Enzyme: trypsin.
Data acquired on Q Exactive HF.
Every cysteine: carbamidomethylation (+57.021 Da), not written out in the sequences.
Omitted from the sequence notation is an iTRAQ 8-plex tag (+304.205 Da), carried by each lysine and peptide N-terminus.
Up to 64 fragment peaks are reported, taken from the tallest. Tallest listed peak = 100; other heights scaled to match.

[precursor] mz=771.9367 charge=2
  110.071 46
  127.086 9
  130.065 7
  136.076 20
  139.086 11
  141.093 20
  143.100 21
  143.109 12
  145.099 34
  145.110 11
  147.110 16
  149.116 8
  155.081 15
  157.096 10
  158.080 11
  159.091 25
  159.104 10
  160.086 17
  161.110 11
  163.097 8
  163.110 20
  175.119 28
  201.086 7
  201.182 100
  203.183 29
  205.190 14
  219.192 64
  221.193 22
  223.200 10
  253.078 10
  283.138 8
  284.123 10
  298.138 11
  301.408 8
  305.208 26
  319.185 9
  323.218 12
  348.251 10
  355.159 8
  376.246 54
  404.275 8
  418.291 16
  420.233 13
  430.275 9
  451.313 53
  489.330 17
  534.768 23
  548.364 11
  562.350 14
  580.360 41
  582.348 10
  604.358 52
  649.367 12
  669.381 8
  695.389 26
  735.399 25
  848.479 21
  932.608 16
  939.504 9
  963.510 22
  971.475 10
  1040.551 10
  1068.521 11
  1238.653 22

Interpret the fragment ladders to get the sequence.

The precursor ion at m/z 771.9367 carries charge 2+, so its neutral mass is 1541.859 Da.

Reading the y ions from the C-terminus, with water plus a proton (19.018) as the start:
y1 451.313: +432.295 = K(+304.21)
y2 580.360: +129.047 = E
y3 695.389: +115.029 = perhaps D
y5 939.504: +244.115 = a mass that would fit F + P, or L/I + M
Beyond the last y ion, up to the whole peptide (MH+): 603.36 = a mass that would fit L/I + W, after taking off the terminal +304.21

The b ladder begins at 1.007 (a proton) and is read from the N-terminus:
b1 376.246: +375.239 = A with the terminal +304.21
b2 489.330: +113.084 = L/I
b3 604.358: +115.028 = D
b4 735.399: +131.041 = M
b5 848.479: +113.080 = L/I
b6 963.510: +115.031 = perhaps D
Going from the last b ion to the whole peptide (MH+ minus water): 561.35 = a mass that would fit E + K(+304.21)

Putting the steps together: ALDML<115.031>EK. This is not a full sequence. L = Leu or Ile.

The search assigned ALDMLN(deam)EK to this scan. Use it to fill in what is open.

- N(deam): calculated 115.027, observed 115.031
The whole peptide comes to 1541.858 Da, against 1541.859 measured.

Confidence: secure
Annotation:
ion	m/z
a1	348.251
b1	376.246
y1	451.313
b2	489.330
y2-H2O	562.350
y2	580.360
b3	604.358
y3	695.389
b4	735.399
b5	848.479
y5	939.504
b6	963.510